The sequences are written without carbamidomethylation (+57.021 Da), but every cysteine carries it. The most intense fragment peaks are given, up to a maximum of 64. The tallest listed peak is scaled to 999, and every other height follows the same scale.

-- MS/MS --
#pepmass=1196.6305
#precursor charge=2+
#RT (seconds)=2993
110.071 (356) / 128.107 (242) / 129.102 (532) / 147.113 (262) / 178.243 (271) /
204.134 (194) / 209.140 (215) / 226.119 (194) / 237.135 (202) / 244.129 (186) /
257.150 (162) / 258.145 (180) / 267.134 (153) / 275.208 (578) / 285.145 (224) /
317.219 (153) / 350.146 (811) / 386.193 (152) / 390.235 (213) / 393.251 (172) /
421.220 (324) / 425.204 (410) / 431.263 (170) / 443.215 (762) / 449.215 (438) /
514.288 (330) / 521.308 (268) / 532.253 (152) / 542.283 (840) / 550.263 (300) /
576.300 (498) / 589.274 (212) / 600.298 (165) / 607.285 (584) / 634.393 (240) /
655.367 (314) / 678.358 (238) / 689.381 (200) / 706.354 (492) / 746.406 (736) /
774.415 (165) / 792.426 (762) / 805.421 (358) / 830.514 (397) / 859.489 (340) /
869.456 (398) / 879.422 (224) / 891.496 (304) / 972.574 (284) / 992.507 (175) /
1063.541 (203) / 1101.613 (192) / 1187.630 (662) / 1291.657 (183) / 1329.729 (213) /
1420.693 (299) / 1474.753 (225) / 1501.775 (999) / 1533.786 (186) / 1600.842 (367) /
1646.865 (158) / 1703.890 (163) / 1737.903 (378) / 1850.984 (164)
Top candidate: [Acetyl]-IETGVIHVGDEVELLGLGEDKK (prob. 0.80)
Measured neutral mass: 2391.246 Da
Assigned peaks: {"H immonium": 110.07, "a1": 128.11, "y1-H2O": 129.10, "y1": 147.11, "internal-HV-CO": 209.14, "internal-HV": 237.14, "internal-DK": 244.13, "a2": 257.15, "internal-TGV": 258.15, "b2-H2O": 267.13, "y2": 275.21, "b2": 285.15, "b3": 386.19, "y3": 390.24, "b4-H2O": 425.20, "b4": 443.22, "a5": 514.29, "b5": 542.28, "y5": 576.30, "b6": 655.37, "y6": 689.38, "y7": 746.41, "b7-H2O": 774.42, "b7": 792.43, "y8": 859.49, "y16^2": 869.46, "b8": 891.50, "y9": 972.57, "b10": 1063.54, "y10": 1101.61, "p-H2O^2": 1187.63, "b12": 1291.66, "y12": 1329.73, "b13": 1420.69, "y14": 1501.78, "b14": 1533.79, "y15": 1600.84, "b15": 1646.87, "b16": 1703.89, "y16": 1737.90, "y17": 1850.98}

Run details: Material from Prevotella intermedia ATCC 25611 = DSM 20706 was analysed. enzyme=trypsin. Note that the instrument was Orbitrap Fusion Lumos.